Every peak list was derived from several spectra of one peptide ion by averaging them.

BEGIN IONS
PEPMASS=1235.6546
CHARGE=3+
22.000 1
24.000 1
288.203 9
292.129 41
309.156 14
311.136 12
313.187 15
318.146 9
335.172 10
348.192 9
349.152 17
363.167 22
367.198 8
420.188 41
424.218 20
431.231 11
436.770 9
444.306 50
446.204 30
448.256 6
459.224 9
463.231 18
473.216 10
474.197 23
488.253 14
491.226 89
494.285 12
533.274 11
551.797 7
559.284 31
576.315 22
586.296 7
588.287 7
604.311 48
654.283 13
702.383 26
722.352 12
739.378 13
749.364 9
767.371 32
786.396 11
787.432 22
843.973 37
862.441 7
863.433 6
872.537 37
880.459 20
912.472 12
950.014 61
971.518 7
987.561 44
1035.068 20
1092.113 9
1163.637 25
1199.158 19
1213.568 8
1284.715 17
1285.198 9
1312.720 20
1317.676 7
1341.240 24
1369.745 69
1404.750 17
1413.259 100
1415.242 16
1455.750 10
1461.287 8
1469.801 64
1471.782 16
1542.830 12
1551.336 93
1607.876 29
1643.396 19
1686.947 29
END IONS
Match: AGYQAIYLSGGGVAAGSLGLPDLGISTLDDVLTDIRR
Reliability: near certain, 99%
Mods: none; Elemental formula: C163H266N44O54; Calculated monoisotopic mass: 3703.9421 Da; Cleavages seen: 20 of 36; Organism: Escherichia coli; Residues the ladder does not order: A1-Y3, G12-A14, G16-L18, G19-L20, P21-D22, G24-I25, S26-L28, V31-D34, I35-R37
Ion assignments:
- 292.13: b3
- 313.19: QAI internal
- 348.19: AIY internal
- 349.15: GYQ internal
- 363.17: YQA internal
- 420.19: b4
- 436.77: y7^2
- 444.31: y3
- 463.23: a5
- 473.22: b5-H2O
- 474.20: b5-NH3
- 491.23: b5
- 494.29: y8^2
- 551.80: y9^2
- 576.32: a6
- 586.30: b6-H2O
- 604.31: b6
- 702.38: y12^2
- 739.38: a7
- 749.36: b7-H2O
- 767.37: b7
- 787.43: y14^2
- 843.97: y15^2
- 862.44: b8-H2O
- 863.43: b8-NH3
- 872.54: y7
- 880.46: b8
- 950.01: y17^2
- 987.56: y8
- 1035.07: y19^2
- 1163.64: y22^2
- 1199.16: y23^2
- 1312.72: y26^2
- 1341.24: y27^2
- 1369.75: y28^2
- 1404.75: y29-NH3^2
- 1413.26: y29^2
- 1461.29: y30-NH3^2
- 1469.80: y30^2
- 1542.83: y31-NH3^2
- 1551.34: y31^2
- 1607.88: y32^2
- 1643.40: y33^2
- 1686.95: y15

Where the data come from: Source organism: Escherichia coli. MS/MS fragmentation: HCD.